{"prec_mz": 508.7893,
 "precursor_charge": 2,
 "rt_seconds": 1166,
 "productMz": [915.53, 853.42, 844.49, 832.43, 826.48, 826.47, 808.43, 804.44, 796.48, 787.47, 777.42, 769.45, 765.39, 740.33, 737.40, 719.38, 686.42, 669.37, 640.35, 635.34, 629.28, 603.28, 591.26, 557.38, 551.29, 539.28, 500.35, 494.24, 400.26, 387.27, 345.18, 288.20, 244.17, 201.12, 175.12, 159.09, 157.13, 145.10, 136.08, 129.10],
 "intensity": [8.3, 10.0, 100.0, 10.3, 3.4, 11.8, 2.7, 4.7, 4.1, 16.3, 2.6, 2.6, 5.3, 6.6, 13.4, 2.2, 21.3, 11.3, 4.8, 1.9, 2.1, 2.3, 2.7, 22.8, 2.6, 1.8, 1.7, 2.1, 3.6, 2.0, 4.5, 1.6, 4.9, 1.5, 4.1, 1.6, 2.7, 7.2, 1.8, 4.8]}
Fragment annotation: 145.10 is a(2); 175.12 is y(1); 288.20 is y(2); 387.27 is y(3); 500.35 is y(4); 557.38 is y(5); 686.42 is y(6); 769.45 is y(7)-H2O; 787.47 is y(7); 826.48 is y(8)-H2O; 844.49 is y(8); 915.53 is y(9)
Assignment: TAGTEGLVLR
Reliability: confident, 99%
Next best: n/a
PTMs: none | Molecular formula: C43H77N13O15 | Error: -2.1 ppm | Matched intensity: 59% | Bonds covered: 9 of 9 | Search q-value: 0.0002 | Protein: NAD(P)-binding domain-containing protein (CHLRE_13g578650v5, A0A2K3D072) | Protein positions: 352-361 | Organism: Chlamydomonas reinhardtii | Neutral mass: 1015.564 Da

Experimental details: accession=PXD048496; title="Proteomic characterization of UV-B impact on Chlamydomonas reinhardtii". Sample from Chlamydomonas reinhardtii. Sample details: material: cells, membrane-enriched pellet; treatment: UV-B; time: 16 h; medium: High Salt Medium. Digest: trypsin. MS instrument: Q Exactive HF.